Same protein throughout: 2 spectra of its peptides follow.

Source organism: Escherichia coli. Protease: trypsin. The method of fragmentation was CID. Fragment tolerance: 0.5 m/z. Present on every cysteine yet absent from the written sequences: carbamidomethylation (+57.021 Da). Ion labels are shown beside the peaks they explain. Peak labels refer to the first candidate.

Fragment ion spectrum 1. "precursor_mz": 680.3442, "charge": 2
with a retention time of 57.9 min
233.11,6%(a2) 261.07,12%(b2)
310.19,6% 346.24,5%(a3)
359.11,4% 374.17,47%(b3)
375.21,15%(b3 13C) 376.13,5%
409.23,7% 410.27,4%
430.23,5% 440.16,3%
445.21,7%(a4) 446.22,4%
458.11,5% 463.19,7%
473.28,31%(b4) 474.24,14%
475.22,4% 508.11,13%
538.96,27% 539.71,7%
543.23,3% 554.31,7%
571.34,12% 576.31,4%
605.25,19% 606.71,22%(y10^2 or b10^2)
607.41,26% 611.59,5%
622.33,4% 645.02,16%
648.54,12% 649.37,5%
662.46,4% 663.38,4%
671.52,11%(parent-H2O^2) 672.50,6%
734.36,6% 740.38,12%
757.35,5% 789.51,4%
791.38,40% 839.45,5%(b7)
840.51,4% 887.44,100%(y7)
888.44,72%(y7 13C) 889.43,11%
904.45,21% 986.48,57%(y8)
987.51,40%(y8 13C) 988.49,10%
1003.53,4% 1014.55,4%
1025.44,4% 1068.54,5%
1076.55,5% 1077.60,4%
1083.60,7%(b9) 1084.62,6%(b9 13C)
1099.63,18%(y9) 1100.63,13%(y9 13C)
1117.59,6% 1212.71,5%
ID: M[Oxidation]LIVPLRDEEE
Certainty: 99%

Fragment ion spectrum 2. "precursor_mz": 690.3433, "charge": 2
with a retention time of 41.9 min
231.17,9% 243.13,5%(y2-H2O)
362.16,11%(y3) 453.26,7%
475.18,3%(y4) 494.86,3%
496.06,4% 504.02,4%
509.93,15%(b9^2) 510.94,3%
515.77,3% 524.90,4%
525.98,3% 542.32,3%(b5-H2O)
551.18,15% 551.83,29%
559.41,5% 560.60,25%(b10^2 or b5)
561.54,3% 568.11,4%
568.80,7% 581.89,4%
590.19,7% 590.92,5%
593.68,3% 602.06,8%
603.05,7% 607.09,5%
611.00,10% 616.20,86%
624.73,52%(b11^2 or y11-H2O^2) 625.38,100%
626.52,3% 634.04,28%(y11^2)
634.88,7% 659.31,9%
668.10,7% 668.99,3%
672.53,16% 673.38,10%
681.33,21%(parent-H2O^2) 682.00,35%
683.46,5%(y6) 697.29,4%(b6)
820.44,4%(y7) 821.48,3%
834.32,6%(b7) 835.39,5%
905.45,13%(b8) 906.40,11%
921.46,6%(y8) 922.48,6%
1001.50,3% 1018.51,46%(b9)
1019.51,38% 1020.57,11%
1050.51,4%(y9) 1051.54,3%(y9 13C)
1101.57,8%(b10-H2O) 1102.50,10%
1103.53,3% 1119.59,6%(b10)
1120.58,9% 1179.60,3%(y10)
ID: ISEETHHALTEL
Certainty: 99%

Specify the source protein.
Universal stress protein A (uspA, P0AED2).

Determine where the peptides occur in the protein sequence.
ISEETHHALTEL (62-73), MLIVPLRDEEE (134-144).

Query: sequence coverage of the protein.
16% of the sequence (23 out of 144 residues).